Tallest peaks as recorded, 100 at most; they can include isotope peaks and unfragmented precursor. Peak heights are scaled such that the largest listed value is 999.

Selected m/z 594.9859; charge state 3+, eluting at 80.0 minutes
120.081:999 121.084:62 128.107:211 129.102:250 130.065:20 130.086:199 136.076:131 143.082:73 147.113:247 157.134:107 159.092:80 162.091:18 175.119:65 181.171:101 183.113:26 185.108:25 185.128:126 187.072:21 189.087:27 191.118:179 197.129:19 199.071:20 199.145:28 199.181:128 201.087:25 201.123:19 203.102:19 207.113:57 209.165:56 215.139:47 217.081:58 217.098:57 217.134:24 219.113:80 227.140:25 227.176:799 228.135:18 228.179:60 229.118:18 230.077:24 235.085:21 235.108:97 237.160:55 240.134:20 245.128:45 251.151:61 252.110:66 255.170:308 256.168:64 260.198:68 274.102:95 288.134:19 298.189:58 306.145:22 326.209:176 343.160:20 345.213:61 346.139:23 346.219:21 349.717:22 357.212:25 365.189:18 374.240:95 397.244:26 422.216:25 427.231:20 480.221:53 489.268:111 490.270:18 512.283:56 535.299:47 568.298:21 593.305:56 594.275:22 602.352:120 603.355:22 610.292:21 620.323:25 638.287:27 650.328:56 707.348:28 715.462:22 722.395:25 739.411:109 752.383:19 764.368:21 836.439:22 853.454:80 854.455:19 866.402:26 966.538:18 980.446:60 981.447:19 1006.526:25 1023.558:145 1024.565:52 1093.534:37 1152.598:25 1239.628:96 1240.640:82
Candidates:
  [Acetyl]-VLAAFSEGLNHLDNLK | 0.90
Formula: C80H127N21O25
Monoisotopic mass: 1781.9312 Da
Error: +2.6 ppm
Intensity explained: 76%
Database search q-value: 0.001
Observed mass: 1781.936 Da
Order not shown by the fragments: V1-L2
Peak identities:
147.113: y1 +K
260.198: y2 +L
374.240: y3 +N
489.268: y4 +D
602.352: y5 +L
739.411: y6 +H
853.454: y7 +N
427.231: y7^2+
966.538: y8 +L
1023.558: y9 +G
512.283: y9^2+
1152.598: y10 +E
1239.628: y11 +S
620.323: y11^2+
255.170: b2 +[Acetyl]-VL
326.209: b3 +A
397.244: b4 +A
129.102: y1-H2O
130.086: y1-NH3
357.212: y3-NH3
1006.526: y9-NH3
237.160: b2-H2O
227.176: a2
143.082: int. AA
157.134: int. LA-CO
185.128: int. LA
187.072: int. EG
189.087: int. SE-CO
191.118: int. AF-CO
199.071: int. SE-H2O
201.123: int. LD-CO
207.113: int. FS-CO
217.081: int. SE
217.098: int. FS-H2O
219.113: int. AF
228.135: int. LN
229.118: int. LD
230.077: int. DN
235.108: int. FS
251.151: int. HL
252.110: int. NH
256.168: int. LAA
274.102: int. SEG
288.134: int. AFS-H2O
306.145: int. AFS
343.160: int. LDN
422.216: int. GLNH
480.221: int. NHLD
120.081: imm. F
121.084: imm. F iso1
228.179: a2 iso1
490.270: y4 iso1
603.355: y5 iso1
854.455: y7 iso1
1024.565: y9 iso1
1240.640: y11 iso1

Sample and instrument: The sample was digested using trypsin. Setup: Q Exactive, HCD.